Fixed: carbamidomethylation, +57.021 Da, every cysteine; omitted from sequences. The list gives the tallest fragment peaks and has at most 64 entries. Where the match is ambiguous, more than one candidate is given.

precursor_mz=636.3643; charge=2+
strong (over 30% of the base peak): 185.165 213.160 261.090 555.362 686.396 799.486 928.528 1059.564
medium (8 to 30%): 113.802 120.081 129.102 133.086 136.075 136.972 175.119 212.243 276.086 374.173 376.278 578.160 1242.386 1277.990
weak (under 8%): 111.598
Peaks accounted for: y1 at 175.119, a2 at 185.165, b2 at 213.160, internal-ME at 261.090, internal-MEL at 374.173, y5 at 555.362, y6 at 686.396, y7 at 799.486, y8 at 928.528, y9 at 1059.564
Leading candidate: LVMELMPIGLR (0.99)
Modified residues: none; Elemental formula: C57H102N14O14S2; Intensity explained: 77%; Bond coverage: 6 of 10; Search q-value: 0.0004; Protein match: Sodium/mannose cotransporter SLC5A10 (SLC5A10, A0PJK1); Order taken from the database: L1-V2, P7-L10

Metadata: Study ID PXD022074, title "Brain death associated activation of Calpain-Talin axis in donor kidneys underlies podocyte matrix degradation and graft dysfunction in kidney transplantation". The sample under study is from Homo sapiens. Peptides were produced with trypsin as the protease. Instrument: Q Exactive HF.